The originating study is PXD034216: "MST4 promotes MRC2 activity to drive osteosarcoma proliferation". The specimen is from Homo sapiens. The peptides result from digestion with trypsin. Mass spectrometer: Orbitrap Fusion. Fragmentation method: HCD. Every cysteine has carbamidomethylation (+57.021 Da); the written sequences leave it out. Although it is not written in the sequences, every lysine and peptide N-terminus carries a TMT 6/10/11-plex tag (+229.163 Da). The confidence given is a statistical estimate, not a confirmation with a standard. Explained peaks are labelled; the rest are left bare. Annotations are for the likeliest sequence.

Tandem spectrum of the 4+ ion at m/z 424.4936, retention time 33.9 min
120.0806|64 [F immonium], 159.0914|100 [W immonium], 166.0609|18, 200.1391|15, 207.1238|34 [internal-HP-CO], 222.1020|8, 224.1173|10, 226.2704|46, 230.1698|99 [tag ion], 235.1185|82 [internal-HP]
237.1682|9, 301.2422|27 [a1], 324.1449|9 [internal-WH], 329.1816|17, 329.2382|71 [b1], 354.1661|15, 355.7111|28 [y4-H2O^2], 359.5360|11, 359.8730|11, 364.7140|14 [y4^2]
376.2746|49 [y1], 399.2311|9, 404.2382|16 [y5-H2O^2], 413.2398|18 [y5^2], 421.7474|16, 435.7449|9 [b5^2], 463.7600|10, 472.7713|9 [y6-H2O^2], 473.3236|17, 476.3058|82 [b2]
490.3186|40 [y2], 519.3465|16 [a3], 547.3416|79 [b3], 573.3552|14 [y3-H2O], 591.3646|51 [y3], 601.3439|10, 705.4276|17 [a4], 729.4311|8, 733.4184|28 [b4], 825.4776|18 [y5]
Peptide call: VFAWHPHTNK 99%
PTMs: only the fixed ones
Formula: C75[13C]8H121N19[15N]2O17
Monoisotopic mass: 1693.9458 Da
Mass error: -0.3 ppm
Intensity explained: 81%
Organism: Homo sapiens